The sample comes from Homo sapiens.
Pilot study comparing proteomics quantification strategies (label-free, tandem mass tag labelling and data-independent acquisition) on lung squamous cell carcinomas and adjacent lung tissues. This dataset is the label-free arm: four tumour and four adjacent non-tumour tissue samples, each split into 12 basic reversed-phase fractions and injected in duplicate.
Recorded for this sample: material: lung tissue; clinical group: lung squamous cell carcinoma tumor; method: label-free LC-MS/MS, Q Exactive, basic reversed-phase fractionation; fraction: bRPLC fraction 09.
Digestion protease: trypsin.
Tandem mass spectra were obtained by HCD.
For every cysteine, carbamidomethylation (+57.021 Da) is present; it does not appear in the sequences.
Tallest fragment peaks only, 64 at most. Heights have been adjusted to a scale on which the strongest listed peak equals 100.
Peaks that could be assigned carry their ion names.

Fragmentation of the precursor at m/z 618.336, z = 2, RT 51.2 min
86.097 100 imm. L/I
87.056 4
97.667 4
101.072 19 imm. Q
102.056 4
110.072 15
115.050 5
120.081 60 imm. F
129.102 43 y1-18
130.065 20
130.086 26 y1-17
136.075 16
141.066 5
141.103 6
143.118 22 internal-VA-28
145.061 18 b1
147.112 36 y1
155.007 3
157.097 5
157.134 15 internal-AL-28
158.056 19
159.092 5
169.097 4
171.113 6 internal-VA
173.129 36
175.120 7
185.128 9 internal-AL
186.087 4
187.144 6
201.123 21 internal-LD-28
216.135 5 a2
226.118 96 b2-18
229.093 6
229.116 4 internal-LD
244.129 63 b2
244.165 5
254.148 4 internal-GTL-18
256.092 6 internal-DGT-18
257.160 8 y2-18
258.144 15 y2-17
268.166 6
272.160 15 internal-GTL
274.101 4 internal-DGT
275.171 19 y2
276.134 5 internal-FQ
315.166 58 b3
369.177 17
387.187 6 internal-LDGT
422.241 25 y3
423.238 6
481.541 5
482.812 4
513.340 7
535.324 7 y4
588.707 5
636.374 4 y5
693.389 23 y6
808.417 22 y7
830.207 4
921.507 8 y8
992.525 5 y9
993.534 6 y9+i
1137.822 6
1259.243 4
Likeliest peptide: [Carbamyl]-TVALDGTLFQK
Match probability: 99%
Mods: carbamylation on the N-terminus; Chemical formula: C55H90N14O18; Monoisotopic mass: 1234.6558 Da; Matched intensity: 76%; Bond coverage: 10 of 10; Protein match: Structural maintenance of chromosomes protein 1A (SMC1A, Q14683); Position in protein: 638-648; Organism: Homo sapiens; Observed mass: 1234.657 Da; Residues the ladder does not order: none